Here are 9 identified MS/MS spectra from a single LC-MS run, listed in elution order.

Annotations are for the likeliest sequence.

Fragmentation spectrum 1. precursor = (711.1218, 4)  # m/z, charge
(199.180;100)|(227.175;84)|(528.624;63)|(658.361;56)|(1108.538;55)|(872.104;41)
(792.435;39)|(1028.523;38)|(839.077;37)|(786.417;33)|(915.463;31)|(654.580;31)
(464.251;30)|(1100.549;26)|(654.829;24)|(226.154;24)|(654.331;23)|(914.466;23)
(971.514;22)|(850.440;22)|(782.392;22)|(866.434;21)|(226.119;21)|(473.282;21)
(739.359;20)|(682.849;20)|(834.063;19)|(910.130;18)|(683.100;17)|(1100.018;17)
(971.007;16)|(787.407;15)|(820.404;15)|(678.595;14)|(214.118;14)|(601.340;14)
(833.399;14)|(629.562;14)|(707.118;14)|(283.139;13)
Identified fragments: y4 (473.282); y5 (601.340); y6 (658.361); y7 (786.417); y8 (915.463); y14++ (792.435); y14+++ (528.624); y16++ (914.466); y17++ (971.007); y18++ (1028.523); y19++ (1108.538); y19+++ (739.359); y22+++ (839.077); y22++++ (629.562); y23+++ (872.104); y23++++ (654.331); b2 (227.175); y19-NH3++ (1100.018); a2 (199.180); y23++++ 13C (654.580); y23++++ 13C2 (654.829); y17++ 13C (971.514)
Candidate sequences: {"ILVGNKC[+57.0215]DLEDERVVGKEQGQNLAR as its M+1 isotope": 0.90}

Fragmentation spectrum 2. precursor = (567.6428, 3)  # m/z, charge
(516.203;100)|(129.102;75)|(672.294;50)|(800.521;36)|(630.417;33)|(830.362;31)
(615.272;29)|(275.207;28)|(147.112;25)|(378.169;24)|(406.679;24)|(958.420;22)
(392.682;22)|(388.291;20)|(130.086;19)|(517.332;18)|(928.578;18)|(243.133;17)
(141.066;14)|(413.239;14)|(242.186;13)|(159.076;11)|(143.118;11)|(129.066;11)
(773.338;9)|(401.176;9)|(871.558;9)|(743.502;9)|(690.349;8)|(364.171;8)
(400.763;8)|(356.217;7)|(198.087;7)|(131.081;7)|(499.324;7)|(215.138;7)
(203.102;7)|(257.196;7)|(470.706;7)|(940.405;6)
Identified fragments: y1 (147.112); y2 (275.207); y3 (388.291); y4 (517.332); y5 (630.417); y6 (743.502); y7 (800.521); y7++ (400.763); y8 (871.558); y9 (928.578); b3 (401.176); b4 (516.203); b5 (615.272); b6 (672.294); b7 (773.338); b8 (830.362); b10 (958.420); y1-H2O (129.102); y1-NH3 (130.086); y2-H2O (257.196); y4-H2O (499.324); b7-H2O++ (378.169); b8-H2O++ (406.679); b10-H2O (940.405); b10-H2O++ (470.706); internal GA (129.066); internal GT-CO (131.081); internal GT-H2O (141.066); internal GT (159.076); internal LE-CO (215.138); internal IK (242.186); internal LE (243.133); internal LLE (356.217); internal GLLE (413.239)
Candidate sequences: {"REDDVGTGAGLLEIKK": 0.99}

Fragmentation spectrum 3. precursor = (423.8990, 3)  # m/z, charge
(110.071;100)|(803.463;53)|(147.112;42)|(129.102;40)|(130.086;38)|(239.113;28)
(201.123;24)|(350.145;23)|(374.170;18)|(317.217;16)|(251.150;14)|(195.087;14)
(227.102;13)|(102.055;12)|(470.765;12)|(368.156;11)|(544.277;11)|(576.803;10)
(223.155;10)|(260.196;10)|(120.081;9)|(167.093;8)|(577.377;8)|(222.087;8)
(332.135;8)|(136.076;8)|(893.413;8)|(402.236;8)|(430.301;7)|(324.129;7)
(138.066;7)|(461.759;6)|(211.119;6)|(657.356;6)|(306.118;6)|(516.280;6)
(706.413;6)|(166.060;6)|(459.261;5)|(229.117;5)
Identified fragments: y1 (147.112); y2 (260.196); y3 (317.217); y4 (430.301); y6 (706.413); y7 (803.463); y7++ (402.236); y8++ (470.765); b2 (229.117); y1-H2O (129.102); y1-NH3 (130.086); y8-H2O++ (461.759); y10-H2O++ (576.803); a2 (201.123); internal TH-CO (211.119); internal PE (227.102); internal TH (239.113); internal ETH-H2O (350.145); internal ETH (368.156); internal PEF (374.170); internal PEFIG (544.277); internal PEFIGI (657.356); E immonium (102.055); H immonium (110.071); F immonium (120.081)
Candidate sequences: {"VETHPEFIGIK": 0.99}

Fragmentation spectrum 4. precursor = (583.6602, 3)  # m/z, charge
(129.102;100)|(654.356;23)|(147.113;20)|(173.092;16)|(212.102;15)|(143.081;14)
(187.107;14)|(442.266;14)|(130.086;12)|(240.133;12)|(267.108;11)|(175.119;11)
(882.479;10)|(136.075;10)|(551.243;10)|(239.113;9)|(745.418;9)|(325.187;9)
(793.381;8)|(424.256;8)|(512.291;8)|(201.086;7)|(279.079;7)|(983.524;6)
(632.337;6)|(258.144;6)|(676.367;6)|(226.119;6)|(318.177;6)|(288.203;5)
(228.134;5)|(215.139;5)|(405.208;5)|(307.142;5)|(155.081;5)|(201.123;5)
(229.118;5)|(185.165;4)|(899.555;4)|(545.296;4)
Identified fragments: y1 (147.113); y3 (318.177); y4 (405.208); y6 (632.337); y7 (745.418); y8 (882.479); y9 (983.524); y12++ (654.356); b2 (201.086); b4 (442.266); y1-H2O (129.102); y1-NH3 (130.086); b4-H2O (424.256); a2 (173.092); internal LSG-H2O (240.133); internal LSG (258.144); internal LPN (325.187)
Candidate sequences: {"AEKLPNLTHLNLSGNK": 0.99}

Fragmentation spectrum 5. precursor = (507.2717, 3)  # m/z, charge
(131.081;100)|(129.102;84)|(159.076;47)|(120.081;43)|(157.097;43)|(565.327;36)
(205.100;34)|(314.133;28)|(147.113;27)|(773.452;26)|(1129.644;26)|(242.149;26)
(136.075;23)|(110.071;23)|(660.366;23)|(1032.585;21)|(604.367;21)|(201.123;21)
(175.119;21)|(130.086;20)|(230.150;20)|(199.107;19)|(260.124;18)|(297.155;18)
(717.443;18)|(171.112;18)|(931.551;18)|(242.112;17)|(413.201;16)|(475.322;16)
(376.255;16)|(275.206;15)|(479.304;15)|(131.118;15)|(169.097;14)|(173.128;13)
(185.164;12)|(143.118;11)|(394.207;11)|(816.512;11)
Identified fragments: y1 (147.113); y2 (275.206); y3 (376.255); y4 (475.322); y5 (604.367); y6 (717.443); y7 (816.512); y8 (931.551); y9 (1032.585); y10 (1129.644); y10++ (565.327); b2 (159.076); b3 (260.124); y1-H2O (129.102); y1-NH3 (130.086); b3-H2O (242.112); a2 (131.081); internal PT-CO (171.112); internal VT-CO (173.128); internal PT (199.107); internal VT (201.123); internal TK (230.150); internal PTD (314.133); internal PTDV (413.201)
Candidate sequences: {"SATMPTDVLEVTKK": 0.99}

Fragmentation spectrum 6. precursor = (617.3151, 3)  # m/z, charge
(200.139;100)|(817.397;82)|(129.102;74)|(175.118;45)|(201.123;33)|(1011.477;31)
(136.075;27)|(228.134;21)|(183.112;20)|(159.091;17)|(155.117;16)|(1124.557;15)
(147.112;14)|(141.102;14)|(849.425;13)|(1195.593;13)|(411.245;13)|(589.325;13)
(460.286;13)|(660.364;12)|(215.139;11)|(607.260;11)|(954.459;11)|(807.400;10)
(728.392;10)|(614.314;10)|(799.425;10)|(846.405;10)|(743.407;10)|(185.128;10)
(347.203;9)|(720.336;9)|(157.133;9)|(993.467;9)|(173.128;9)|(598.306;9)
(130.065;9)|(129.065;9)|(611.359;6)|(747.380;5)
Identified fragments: y1 (175.118); y6 (607.260); y7 (720.336); y8 (817.397); y9 (954.459); y10 (1011.477); y11 (1124.557); y12 (1195.593); y12++ (598.306); y16++ (747.380); b2 (228.134); y10-H2O (993.467); a2 (200.139); internal GA (129.065); internal AI-CO (157.133); internal AI (185.128)
Candidate sequences: {"NIEGGAIALGHPLGASGC[+57.0215]R": 0.99}

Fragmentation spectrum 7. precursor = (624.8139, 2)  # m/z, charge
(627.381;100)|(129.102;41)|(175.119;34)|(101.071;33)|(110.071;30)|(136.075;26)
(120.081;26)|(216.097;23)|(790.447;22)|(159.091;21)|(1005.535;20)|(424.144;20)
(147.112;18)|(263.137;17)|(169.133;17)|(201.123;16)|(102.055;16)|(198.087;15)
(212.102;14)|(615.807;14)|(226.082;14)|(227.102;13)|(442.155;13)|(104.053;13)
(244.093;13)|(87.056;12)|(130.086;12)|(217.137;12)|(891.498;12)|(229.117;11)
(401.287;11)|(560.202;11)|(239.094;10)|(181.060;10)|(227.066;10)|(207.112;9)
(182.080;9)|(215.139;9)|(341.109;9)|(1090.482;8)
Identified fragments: y1 (175.119); y3 (401.287); y5 (627.381); y6 (790.447); y7 (891.498); y8 (1005.535); b2 (244.093); b2-H2O (226.082); b2-NH3 (227.066); b3-NH3 (341.109); b4-NH3 (442.155); a1 (101.071); a2 (216.097); precursor-H2O++ (615.807); internal PE (227.102); N immonium (87.056); E immonium (102.055); Y immonium (136.075)
Candidate sequences: {"QDNTYPEILR": 0.99}

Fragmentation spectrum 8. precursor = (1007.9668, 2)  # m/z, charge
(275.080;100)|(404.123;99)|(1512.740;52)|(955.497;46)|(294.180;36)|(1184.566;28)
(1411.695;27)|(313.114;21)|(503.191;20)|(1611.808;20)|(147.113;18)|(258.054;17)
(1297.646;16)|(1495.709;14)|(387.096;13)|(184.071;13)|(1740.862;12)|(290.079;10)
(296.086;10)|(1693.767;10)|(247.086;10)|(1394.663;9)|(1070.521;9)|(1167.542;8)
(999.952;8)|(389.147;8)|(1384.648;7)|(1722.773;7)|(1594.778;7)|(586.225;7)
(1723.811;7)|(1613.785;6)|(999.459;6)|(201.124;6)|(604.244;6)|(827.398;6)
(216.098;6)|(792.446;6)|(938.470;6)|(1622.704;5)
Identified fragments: y1 (147.113); y2 (294.180); y7 (955.497); y8 (1070.521); y9 (1184.566); y10 (1297.646); y11 (1411.695); y12 (1512.740); y13 (1611.808); y14 (1740.862); b2 (275.080); b3 (404.123); b4 (503.191); b5 (604.244); y7-NH3 (938.470); y9-NH3 (1167.542); y11-NH3 (1394.663); y12-NH3 (1495.709); y13-NH3 (1594.778); y14-NH3 (1723.811); b2-NH3 (258.054); b3-NH3 (387.096); b5-H2O (586.225); a2 (247.086); precursor-NH3++ (999.459); internal VT (201.124); internal TN (216.098); internal C[+57.0215]E (290.079); internal C[+57.0215]EV (389.147)
Candidate sequences: {"NC[+57.0215]EVTNLNDYRENVFK": 0.99}

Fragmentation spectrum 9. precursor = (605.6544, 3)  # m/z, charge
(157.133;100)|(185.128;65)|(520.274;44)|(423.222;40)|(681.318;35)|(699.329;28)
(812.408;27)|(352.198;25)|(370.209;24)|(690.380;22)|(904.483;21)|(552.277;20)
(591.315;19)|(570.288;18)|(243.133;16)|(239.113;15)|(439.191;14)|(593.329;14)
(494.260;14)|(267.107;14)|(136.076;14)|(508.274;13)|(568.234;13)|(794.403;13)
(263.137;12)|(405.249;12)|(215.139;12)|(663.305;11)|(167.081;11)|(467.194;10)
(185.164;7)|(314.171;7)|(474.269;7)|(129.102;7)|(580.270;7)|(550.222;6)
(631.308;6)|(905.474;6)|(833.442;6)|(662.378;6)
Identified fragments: y3 (370.209); y5 (570.288); y6 (699.329); y7 (812.408); b2 (185.128); b3 (314.171); b5 (508.274); b8 (833.442); b9 (904.483); y2-H2O (215.139); y3-H2O (352.198); y5-H2O (552.277); y6-H2O (681.318); y7-H2O (794.403); a2 (157.133); internal HT (239.113); internal IE (243.133); internal EH (267.107); internal PPPL (405.249); internal PPLD (423.222); internal AEHT (439.191); internal PPLDA (494.260); internal PPPLD (520.274); internal PPPLDA (591.315); internal PPLDAV (593.329)
Candidate sequences: {"AIEPPPLDAVIEAEHTL": 0.99}

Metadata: Source species: Homo sapiens. Sample details: clinical group: rheumatoid arthritis; material: CD14+ monocytes; treatment: tocilizumab; time: 4 months; method: LC-MS/MS Q Exactive. Fragmented by HCD.